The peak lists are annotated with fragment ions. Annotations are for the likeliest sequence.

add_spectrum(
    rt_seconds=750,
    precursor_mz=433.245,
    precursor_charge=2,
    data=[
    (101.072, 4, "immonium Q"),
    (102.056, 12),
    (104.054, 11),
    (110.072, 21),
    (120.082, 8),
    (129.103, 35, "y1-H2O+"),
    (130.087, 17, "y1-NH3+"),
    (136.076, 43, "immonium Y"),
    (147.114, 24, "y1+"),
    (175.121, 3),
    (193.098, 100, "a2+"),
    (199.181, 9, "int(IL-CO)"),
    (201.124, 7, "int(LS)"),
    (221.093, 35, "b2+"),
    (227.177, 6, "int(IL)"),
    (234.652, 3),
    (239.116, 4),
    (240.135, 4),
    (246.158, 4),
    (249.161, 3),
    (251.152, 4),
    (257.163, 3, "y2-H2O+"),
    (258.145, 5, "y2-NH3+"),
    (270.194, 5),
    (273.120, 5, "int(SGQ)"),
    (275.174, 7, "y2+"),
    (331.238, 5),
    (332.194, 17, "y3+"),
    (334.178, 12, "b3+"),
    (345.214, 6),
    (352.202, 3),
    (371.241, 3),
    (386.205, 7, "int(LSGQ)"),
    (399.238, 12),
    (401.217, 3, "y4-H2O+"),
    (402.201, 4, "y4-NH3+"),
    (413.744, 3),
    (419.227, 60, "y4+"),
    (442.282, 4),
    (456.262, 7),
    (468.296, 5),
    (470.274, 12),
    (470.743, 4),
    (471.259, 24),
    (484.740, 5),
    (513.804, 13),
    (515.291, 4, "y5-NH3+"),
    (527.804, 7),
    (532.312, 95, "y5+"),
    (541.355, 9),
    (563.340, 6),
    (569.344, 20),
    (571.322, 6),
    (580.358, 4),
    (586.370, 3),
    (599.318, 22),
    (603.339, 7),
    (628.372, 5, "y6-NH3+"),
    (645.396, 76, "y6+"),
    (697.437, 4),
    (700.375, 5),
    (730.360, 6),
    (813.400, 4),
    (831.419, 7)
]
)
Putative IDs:
1) GYILSGQK [near certain, 99%]
Mods: none
Calculated mass: 864.4705 Da
Intensity explained: 66%
Cleavages seen: 6 of 7
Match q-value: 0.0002
Observed mass: 864.475 Da
Order not shown by the fragments: G1-Y2
Probable co-eluting peptide: RLEAEMTHLAK/3 at m/z 433.57, with b2+ 270.194; y3+ 331.238; b3+ 399.238; y4+ 468.296; b4+ 470.274; y5+ 569.344; b5+ 599.318; b6+ 730.360

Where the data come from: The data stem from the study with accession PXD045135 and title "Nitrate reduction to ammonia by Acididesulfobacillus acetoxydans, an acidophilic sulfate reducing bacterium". The sample comes from Acididesulfobacillus acetoxydans. Digestion: trypsin. The measurements used Orbitrap Exploris 480 as the mass spectrometer and HCD for fragmentation.